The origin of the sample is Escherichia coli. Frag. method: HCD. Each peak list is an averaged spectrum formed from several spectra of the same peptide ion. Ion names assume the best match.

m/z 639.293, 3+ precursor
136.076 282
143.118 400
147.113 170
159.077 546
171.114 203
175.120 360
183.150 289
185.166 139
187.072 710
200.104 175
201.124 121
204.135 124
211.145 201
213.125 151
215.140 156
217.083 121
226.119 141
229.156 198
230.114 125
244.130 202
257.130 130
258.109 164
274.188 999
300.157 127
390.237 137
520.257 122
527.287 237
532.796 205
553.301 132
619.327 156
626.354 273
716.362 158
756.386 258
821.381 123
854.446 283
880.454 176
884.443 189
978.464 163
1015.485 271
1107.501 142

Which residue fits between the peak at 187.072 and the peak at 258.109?
The two peaks differ by 71.037; this matches alanine (A), residue mass 71.037.

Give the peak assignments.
[(159.08, "a2"), (175.12, "y1"), (187.07, "b2"), (200.10, "internal-AQ"), (217.08, "internal-TD"), (230.11, "a3"), (258.11, "b3"), (274.19, "y2"), (300.16, "internal-AEV"), (520.26, "y4"), (619.33, "y5"), (756.39, "y6"), (821.38, "y14-NH3 2+"), (884.44, "y7"), (1015.49, "y8")]

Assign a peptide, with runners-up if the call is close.
DAAQTDAEVMQHVMDVR (prob. 0.99)

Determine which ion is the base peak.
m/z 274.188 is identified as y2, representing the last 2 residues (VR), charge 1+.

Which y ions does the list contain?
y1, y2, y4, y5, y6, y7 and y8.

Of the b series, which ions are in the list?
b2 and b3.

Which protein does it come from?
Probable L,D-transpeptidase YcfS (ycfS, P75954), residues 287 to 303.